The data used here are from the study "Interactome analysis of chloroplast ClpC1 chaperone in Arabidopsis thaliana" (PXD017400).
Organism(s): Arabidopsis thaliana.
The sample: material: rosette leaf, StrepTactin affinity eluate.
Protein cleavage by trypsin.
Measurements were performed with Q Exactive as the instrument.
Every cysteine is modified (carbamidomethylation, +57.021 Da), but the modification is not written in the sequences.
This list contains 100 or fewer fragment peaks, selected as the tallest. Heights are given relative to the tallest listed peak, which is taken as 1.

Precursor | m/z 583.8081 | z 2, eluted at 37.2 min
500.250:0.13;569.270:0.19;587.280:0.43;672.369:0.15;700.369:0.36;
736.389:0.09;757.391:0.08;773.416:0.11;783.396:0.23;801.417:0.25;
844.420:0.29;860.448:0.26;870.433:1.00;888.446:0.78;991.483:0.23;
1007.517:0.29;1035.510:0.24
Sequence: RDVESLTSFL [confident, 99%]
Mods: none | Molecular formula: C51H83N13O18 | Intensity explained: 86% | Cleavages seen: 6 of 9 | Neutral mass: 1165.602 Da | Residues the ladder does not order: R1-E4
Interpreted peaks:
mz,ion
500.250,b4
569.270,b5-H2O
587.280,b5
672.369,a6
700.369,b6
773.416,a7
783.396,b7-H2O
801.417,b7
860.448,a8
870.433,b8-H2O
888.446,b8
1007.517,a9
1035.510,b9